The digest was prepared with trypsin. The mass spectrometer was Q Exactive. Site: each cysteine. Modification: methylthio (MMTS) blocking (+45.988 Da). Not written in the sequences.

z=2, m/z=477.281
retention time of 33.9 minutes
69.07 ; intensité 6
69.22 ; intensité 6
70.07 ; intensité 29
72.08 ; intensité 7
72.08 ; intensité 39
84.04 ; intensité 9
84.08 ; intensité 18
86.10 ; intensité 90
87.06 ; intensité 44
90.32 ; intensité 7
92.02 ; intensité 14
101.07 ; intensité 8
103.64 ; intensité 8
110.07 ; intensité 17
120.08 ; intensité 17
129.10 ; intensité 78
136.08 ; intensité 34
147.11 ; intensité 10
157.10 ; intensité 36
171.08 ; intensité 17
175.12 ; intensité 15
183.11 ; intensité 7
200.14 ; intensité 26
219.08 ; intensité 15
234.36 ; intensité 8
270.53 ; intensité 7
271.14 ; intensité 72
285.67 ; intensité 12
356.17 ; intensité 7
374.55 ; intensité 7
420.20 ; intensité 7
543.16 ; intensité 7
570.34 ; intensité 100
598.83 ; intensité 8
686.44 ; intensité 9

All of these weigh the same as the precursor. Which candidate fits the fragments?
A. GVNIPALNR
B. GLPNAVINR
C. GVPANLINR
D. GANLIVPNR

Candidate A. b and y ions matched in the spectrum: 5 for A, 1 for B, 2 for C and 1 for D.

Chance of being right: 0.85
Assignments: y1+ +R = 175.12, y5+ = 570.34, y5++ = 285.67, b2+ +GV = 157.10, b3+ +N = 271.14, a2+ = 129.10, imm P = 70.07, imm V = 72.08, imm L/I = 86.10, imm N = 87.06